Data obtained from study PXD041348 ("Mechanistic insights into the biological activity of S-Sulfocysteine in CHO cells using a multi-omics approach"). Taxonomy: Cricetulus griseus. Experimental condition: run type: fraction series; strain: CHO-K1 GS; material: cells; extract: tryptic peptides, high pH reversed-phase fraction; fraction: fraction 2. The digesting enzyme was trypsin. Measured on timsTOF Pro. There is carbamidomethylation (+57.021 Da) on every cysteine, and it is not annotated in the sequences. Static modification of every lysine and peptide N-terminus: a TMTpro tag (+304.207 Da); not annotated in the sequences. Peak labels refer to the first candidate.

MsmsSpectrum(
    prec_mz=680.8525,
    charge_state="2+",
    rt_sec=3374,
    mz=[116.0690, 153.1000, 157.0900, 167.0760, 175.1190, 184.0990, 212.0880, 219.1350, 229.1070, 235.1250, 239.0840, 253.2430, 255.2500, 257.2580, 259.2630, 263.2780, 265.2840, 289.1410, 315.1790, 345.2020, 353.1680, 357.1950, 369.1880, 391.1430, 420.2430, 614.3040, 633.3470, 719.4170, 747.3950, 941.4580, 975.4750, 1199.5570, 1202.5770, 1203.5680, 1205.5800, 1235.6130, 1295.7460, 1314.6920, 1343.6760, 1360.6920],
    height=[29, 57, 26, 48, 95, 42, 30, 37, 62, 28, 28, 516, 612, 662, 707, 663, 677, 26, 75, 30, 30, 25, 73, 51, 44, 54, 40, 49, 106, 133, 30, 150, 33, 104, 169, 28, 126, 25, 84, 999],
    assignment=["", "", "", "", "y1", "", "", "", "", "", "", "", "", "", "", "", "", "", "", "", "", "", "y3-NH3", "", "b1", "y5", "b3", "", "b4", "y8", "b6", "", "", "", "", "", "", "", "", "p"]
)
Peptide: DVNNPMPNR
Certainty: highly likely, 90%
Other contenders: nothing close
Modified residues: only the fixed ones | Matched intensity: 23% | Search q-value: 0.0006